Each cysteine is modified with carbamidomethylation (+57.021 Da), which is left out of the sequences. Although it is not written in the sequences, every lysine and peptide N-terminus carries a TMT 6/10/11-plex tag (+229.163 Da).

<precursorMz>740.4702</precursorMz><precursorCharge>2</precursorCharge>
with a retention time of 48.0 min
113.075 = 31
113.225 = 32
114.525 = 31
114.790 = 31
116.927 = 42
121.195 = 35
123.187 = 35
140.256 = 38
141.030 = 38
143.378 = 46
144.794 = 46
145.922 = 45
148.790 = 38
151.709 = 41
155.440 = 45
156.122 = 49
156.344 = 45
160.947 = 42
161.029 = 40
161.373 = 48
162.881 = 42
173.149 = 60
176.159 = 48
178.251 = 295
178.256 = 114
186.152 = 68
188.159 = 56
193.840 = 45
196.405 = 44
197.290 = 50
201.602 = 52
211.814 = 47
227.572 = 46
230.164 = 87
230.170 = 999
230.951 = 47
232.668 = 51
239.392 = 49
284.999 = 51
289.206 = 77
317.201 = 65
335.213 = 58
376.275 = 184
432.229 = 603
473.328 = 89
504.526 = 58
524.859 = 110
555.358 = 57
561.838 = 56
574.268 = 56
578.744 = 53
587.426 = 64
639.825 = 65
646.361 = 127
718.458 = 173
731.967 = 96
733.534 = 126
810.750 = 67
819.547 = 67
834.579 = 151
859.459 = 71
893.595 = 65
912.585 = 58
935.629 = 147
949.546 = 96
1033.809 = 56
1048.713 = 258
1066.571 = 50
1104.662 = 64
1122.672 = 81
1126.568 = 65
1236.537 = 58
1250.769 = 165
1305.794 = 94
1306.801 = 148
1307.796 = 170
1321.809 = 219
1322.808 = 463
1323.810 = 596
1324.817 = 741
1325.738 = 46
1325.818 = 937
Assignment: SDLTTKK 99%
Modified residues: only the fixed ones | Chemical formula: C57[13C]12H121N12[15N]3O19 | Calculated monoisotopic mass: 1478.9277 Da | Intensity explained: 29% | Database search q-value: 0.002 | Order not fixed by the main ion series: none
Peak annotations: 376.275: y1 +K | 733.534: y2 +K | 834.579: y3 +T | 935.629: y4 +T | 1048.713: y5 +L | 524.859: y5^2 | 317.201: b1 +S | 432.229: b2 +D | 646.361: b4 +LT | 1104.662: b6 +TK | 289.206: a1 | 230.170: whole tag

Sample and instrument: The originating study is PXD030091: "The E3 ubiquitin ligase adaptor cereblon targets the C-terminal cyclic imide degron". Species listed for the study: Homo sapiens and Bos taurus. Sample details: strain: MM.1S; material: cultured cells; extract: tryptic peptides, high-pH reversed-phase fraction; fraction: 14. Enzyme used for proteolysis: trypsin. MS2 spectra: HCD, acquired on Orbitrap Fusion Lumos.